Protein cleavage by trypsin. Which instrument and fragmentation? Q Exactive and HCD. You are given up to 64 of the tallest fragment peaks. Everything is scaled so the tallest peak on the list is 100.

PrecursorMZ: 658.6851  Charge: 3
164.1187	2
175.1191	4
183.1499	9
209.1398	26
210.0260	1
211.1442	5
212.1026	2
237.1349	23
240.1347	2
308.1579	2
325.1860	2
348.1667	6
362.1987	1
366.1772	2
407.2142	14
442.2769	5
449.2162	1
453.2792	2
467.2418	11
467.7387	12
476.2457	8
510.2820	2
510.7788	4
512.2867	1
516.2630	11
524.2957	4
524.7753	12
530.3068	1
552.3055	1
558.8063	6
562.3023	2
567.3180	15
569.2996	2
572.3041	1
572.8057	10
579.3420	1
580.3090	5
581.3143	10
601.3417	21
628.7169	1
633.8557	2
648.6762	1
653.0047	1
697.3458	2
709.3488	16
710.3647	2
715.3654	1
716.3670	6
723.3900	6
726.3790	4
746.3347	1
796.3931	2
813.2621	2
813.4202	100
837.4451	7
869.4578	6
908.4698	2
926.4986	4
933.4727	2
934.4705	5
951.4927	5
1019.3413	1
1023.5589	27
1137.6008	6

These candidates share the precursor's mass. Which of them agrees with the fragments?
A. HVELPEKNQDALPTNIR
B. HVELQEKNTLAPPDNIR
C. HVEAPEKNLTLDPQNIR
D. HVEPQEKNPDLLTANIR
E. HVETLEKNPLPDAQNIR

Which one? E, HVETLEKNPLPDAQNIR.

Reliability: confident
Peak annotations:
y7	813.42
y9	1023.56
a2	209.14
b2	237.13
y5	601.34
b6	709.35
y7++	407.21
b8-NH3++	467.74
b9++	524.78
b8-H2O++	467.24
b9-NH3++	516.26
b10++	581.31
b10-NH3++	572.81
int. PL-CO	183.15
b8++	476.25
b7	837.45
y6	716.37
y10	1137.60
y15++	869.46
b3-H2O	348.17
b8-NH3	934.47
int. PL	211.14
b5	580.31
b8	951.49
y1	175.12
y8	926.50
int. NP	212.10
y7-NH3	796.39
b8-H2O	933.47
b5-H2O	562.30
b3	366.18
y10++	569.30
int. KNPL	453.28
int. NPL	325.19
b4-H2O	449.22
p-NH3+++	653.00
y9++	512.29
y4	530.31